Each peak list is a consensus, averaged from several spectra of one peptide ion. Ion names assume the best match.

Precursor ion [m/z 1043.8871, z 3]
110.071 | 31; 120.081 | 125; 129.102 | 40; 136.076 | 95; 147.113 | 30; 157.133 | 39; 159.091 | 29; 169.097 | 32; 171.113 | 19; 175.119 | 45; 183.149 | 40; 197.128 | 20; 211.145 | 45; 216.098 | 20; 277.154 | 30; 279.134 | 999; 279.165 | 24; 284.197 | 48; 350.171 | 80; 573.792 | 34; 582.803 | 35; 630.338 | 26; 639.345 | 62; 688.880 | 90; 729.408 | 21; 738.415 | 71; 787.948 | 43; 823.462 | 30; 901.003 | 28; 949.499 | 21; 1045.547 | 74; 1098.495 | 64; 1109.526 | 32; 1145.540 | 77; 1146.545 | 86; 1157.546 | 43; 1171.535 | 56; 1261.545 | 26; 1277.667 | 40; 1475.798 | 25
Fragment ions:
110.071  immonium H
136.076  immonium Y
169.097  internal AP
171.113  internal VA
216.098  internal NT
277.154  internal YL
279.134  y2
350.171  y3
573.792  b11-H2O++
582.803  b11++
630.338  b12-H2O++
639.345  b12++
688.880  b13++
729.408  b14-H2O++
738.415  b14++
787.948  b15++
823.462  b16++
901.003  b18-NH3++
1045.547  b10-H2O
Proposed peptides:
* KLEEHGALANTIVVVATASESAALQYLAPY (strong, 90%)
Modifications: none
Cleavages seen: 8 of 29

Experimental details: Biological source: Escherichia coli. The method of fragmentation was HCD.